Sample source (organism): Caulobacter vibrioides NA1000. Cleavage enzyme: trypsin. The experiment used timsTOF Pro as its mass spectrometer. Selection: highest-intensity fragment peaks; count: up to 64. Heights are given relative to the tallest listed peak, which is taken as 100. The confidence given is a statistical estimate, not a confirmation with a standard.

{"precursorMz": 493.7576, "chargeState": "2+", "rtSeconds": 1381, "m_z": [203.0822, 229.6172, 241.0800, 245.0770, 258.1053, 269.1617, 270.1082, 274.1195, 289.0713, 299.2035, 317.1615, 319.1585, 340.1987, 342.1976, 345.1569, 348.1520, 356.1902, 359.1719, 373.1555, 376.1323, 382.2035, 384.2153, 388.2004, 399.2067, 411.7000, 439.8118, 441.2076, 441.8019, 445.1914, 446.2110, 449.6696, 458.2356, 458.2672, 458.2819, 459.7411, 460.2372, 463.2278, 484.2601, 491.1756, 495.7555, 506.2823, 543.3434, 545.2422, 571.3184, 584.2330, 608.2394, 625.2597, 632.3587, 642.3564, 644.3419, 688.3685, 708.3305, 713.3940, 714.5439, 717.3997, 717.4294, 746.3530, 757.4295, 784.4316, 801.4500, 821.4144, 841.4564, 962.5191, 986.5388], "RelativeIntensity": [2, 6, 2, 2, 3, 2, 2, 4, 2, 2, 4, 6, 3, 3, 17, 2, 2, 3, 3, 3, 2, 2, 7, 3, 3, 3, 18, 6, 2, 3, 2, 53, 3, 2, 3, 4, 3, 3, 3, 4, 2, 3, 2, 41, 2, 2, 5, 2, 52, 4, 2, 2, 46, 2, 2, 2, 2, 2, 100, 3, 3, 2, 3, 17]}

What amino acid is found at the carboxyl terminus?
R (arginine).

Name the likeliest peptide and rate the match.
AMAAALPADR
Reliability: 99%

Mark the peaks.
203.0822 b2, 274.1195 b3, 317.1615 a4, 345.1569 b4, 441.2076 y4-NH3, 458.2356 y4, 571.3184 y5, 642.3564 y6, 713.3940 y7, 784.4316 y8

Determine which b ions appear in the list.
b2, b3 and b4.

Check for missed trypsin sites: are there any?
None.

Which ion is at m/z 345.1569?
The peak at m/z 345.1569 is the ion b4, which here means the first 4 residues (AMAA), charge 1+.

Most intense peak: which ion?
The identity of the m/z 784.4316 peak is y8: the last 8 residues (AAALPADR), charge 1+.